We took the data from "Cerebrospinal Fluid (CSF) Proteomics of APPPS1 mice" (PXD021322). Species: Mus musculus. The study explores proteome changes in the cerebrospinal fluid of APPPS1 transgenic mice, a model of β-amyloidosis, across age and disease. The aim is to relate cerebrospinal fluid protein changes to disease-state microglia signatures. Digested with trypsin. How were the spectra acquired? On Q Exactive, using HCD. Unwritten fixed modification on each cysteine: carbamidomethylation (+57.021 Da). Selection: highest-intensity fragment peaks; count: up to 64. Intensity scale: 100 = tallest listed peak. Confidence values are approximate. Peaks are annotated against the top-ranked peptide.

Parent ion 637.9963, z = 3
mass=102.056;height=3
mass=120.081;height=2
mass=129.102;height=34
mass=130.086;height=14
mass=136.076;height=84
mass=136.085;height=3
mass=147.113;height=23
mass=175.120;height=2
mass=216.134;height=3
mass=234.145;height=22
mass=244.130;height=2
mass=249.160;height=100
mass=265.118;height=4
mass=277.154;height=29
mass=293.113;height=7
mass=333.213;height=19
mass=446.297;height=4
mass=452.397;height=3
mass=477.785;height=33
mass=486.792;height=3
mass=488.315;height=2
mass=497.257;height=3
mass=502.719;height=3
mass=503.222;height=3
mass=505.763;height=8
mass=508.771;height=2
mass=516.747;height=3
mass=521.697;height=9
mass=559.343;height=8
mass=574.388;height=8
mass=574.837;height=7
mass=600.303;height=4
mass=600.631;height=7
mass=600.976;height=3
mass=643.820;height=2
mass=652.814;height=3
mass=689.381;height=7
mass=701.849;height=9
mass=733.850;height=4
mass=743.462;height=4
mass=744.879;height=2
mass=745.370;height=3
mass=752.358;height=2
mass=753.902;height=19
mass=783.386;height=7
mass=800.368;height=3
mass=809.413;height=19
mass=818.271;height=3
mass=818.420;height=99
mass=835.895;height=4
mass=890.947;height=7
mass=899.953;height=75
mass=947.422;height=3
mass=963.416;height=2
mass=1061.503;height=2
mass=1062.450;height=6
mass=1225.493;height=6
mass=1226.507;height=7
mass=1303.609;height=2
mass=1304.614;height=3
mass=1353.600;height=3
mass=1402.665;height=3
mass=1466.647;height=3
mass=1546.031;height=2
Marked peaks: y1 +K at 147.11, y2 +S at 234.15, y3 +V at 333.21, y4 +I at 446.30, y5 +K at 574.39, y10^2 at 574.84, y12^2 +ND at 689.38, y13^2 +E at 753.90, y14^2 +E at 818.42, y15^2 +Y at 899.95, y15^3 at 600.30, b2 +IY at 277.15, b12^2 at 733.85, y1-18 at 129.10, y1-17 at 130.09, y2-18 at 216.13, y14-18^2 at 809.41, y15-18^2 at 890.95, a2 at 249.16, int. DK at 244.13, int. YE-28 at 265.12, int. YE at 293.11, E immonium at 102.06, F immonium at 120.08, Y immonium at 136.08
Leading candidate: IYEENDRGVFDKIVSK
Conf.: 99%
Precursor mass error: -3.5 ppm | Matched intensity: 77% | Neutral mass: 1910.967 Da